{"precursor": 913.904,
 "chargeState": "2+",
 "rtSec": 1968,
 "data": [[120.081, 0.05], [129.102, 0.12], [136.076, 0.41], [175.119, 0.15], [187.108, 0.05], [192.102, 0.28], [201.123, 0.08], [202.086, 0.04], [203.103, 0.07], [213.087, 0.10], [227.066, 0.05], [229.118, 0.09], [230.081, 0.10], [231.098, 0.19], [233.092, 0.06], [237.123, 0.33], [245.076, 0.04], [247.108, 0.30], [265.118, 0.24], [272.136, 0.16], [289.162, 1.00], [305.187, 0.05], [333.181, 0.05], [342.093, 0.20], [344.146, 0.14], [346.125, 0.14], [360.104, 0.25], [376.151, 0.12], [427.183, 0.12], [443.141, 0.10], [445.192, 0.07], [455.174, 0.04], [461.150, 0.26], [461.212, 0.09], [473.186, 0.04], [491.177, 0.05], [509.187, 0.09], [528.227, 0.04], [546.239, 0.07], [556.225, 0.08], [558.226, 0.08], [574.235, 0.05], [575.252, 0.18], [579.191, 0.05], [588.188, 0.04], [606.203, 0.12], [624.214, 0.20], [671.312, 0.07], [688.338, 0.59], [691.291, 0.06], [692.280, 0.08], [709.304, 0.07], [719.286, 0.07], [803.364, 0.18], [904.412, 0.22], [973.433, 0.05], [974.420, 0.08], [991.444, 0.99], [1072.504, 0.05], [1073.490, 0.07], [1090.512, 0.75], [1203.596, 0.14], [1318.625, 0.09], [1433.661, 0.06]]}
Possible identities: {"YTEDDIVSTDLNGDNR": "almost certain"}
Formula: C74H115N21O33; Explained intensity: 84%; Cleavage: one end was not made by the enzyme
Assigned peaks: 289.162: y2; 991.444: y9; 1090.512: y10; 688.338: y6; 136.076: imm Y; 237.123: a2; 247.108: b2-H2O; 461.150: int TEDD; 360.104: int EDD; 265.118: b2; 904.412: y8; 624.214: b5; 342.093: int EDD-H2O; 231.098: int TE; 803.364: y7; 575.252: y5; 272.136: y2-NH3; 175.119: y1; 344.146: int DDI; 1203.596: y11; 346.125: int TED; 606.203: b5-H2O; 376.151: b3-H2O; 213.087: int TE-H2O; 509.187: b4; 461.212: y4; 1318.625: y12; 229.118: int DI; 974.420: y9-NH3; 201.123: int DI-CO; 558.226: y5-NH3; 1073.490: y10-NH3; 203.103: int TE-CO; 719.286: b6-H2O; 671.312: y6-NH3; 1433.661: y13; 1072.504: y10-H2O; 227.066: int ED-H2O; 973.433: y9-H2O; 491.177: b4-H2O; 187.108: int VS; 473.186: int EDDI; 245.076: int ED

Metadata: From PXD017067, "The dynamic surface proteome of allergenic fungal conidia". Sample details: organism: Alternaria alternata; material: resting conidia. Proteins were cut into peptides with trypsin. MS used: Q Exactive.